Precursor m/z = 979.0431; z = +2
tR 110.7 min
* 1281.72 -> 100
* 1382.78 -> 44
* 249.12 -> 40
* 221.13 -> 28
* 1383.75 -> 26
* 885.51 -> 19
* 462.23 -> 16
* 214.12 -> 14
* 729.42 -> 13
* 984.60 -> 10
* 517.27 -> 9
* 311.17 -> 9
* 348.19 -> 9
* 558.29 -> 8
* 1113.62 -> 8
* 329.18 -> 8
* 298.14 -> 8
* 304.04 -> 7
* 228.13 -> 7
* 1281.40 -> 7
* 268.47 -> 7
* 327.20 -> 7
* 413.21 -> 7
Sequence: TFVNITPAEVGVLVGK(+42.01)DR
Assignment confidence: 0.99
Runners-up: none found
Modified residues: acetylation on K16 | Formula: C88H145N23O27 | Calculated mass: 1956.0680 Da | Matched intensity: 87% | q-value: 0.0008 | Residues whose order the peaks leave open: T1-F2, P7-A8, G11-V12, L13-V14, G15-R18
Fragment annotation:
| m/z | ion |
|---|---|
| 214.12 | int VN |
| 221.13 | a2 |
| 228.13 | int NI |
| 249.12 | b2 |
| 298.14 | int PAE |
| 311.17 | int NIT-H2O |
| 327.20 | int VNI |
| 329.18 | int NIT |
| 348.19 | b3 |
| 462.23 | b4 |
| 517.27 | y4 |
| 558.29 | b5-NH3 |
| 729.42 | y6 |
| 885.51 | y8 |
| 984.60 | y9 |
| 1113.62 | y10 |
| 1281.72 | y12 |
| 1382.78 | y13 |

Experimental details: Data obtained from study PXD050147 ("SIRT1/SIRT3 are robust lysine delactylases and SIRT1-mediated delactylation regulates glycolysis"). The sample was sourced from Homo sapiens. Sample conditions: strain: HepG2; material: cells; health: hepatoblastoma; genotype: wild type; extract: lysine acetylation peptide enrichment (pan anti-Kac). Digestion was done with trypsin. Spectra from Q Exactive HF, fragmentation method HCD.